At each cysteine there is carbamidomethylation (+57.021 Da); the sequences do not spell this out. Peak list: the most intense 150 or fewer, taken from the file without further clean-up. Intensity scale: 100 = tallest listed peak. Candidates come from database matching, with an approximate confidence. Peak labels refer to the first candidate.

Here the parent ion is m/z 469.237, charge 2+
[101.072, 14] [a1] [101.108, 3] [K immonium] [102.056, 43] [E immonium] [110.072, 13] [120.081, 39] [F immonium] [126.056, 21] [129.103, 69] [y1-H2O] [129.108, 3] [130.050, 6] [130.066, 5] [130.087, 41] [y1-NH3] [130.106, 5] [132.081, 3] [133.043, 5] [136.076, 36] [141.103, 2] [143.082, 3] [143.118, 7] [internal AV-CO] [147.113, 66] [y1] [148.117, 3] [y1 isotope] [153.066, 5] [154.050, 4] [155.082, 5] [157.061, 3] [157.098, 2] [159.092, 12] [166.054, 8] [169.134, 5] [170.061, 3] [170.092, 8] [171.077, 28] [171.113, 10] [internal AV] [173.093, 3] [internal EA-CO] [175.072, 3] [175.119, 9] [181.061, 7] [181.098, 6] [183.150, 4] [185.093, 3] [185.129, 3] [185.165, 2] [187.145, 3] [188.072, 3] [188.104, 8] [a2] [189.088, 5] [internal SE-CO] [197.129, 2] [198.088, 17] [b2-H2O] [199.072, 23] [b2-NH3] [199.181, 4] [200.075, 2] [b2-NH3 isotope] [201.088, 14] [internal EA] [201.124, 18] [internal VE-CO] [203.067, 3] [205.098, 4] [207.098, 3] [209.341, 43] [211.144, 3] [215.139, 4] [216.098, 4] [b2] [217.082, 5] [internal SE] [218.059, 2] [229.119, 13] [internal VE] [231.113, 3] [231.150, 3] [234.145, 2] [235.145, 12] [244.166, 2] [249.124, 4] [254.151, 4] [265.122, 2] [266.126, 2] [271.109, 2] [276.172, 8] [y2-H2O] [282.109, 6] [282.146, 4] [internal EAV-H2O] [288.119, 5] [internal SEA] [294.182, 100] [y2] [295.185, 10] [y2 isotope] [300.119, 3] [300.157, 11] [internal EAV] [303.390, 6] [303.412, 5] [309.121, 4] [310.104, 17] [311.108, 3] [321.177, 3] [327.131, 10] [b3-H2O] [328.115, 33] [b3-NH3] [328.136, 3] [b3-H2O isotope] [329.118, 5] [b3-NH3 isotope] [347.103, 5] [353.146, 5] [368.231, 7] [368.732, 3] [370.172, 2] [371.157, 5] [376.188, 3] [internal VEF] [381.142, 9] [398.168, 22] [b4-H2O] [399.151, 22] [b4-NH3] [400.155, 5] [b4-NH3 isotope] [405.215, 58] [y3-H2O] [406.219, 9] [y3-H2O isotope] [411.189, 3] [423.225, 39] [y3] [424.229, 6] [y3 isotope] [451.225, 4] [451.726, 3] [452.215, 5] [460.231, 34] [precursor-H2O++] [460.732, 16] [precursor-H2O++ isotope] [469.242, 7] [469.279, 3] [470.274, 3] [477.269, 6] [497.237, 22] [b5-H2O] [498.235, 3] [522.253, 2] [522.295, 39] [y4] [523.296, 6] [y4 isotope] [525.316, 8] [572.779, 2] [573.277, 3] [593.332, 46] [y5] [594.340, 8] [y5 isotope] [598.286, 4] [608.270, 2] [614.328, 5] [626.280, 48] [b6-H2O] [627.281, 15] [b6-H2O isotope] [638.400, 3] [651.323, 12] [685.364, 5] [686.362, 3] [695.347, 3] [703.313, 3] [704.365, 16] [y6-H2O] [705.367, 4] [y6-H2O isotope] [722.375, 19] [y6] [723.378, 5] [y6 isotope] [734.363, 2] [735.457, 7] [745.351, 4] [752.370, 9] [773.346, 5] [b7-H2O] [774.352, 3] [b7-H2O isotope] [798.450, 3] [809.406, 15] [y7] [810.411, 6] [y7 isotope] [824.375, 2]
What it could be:
  QSEAVEFK	99%
Modifications: none | Intensity explained: 67% | Backbone bonds with an ion: 7 of 7 | Precursor neutral mass: 936.459 Da | Peptide ends: one end was not made by the enzyme

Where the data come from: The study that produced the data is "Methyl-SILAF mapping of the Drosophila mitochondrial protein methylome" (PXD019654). The sample was prepared from Drosophila melanogaster. Protease used: trypsin. The experiment used HCD for fragmentation.